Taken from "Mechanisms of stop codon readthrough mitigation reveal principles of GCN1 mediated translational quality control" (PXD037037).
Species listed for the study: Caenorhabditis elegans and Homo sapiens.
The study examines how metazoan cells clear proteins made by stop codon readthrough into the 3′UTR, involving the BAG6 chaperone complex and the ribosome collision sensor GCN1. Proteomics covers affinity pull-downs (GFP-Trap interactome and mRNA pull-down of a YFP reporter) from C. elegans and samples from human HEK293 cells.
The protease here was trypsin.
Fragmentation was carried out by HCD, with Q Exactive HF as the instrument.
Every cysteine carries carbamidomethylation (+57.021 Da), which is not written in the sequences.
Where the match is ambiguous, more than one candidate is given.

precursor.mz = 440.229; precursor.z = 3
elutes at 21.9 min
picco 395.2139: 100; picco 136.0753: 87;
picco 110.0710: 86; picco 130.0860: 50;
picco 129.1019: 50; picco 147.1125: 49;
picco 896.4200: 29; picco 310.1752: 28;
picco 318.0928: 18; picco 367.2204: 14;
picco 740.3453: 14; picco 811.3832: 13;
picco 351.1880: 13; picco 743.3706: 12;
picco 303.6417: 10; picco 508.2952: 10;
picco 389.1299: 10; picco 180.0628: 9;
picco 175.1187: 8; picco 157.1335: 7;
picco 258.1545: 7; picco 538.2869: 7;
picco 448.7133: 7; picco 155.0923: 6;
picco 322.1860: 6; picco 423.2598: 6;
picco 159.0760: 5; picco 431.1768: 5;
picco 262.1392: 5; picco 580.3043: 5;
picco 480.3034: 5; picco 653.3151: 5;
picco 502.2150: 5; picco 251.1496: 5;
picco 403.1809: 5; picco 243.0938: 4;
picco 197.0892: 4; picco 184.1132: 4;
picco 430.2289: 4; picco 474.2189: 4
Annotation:
147.11	y1+
310.18	y2+
423.26	y3+
538.29	y4+
653.32	y5+
740.35	y6+
811.38	y7+
258.15	b2+
395.21	b3+
508.30	b4+
896.42	b8+
448.71	b8++
129.10	y1-H2O+
130.09	y1-NH3+
367.22	a3+
480.30	a4+
159.08	internal AS
251.15	internal HL
318.09	internal SDD
322.19	internal HLA
389.13	internal ASDD
431.18	internal SDDL
110.07	H immonium
136.08	Y immonium
Leading candidate: RTHLASDDLYK (confidence 0.99)
Elemental formula: C57H91N17O19
Matched intensity: 85%
Bonds covered: 9 of 10
Organism: Homo sapiens
Neutral mass: 1317.665 Da
Residues the ladder does not order: R1-T2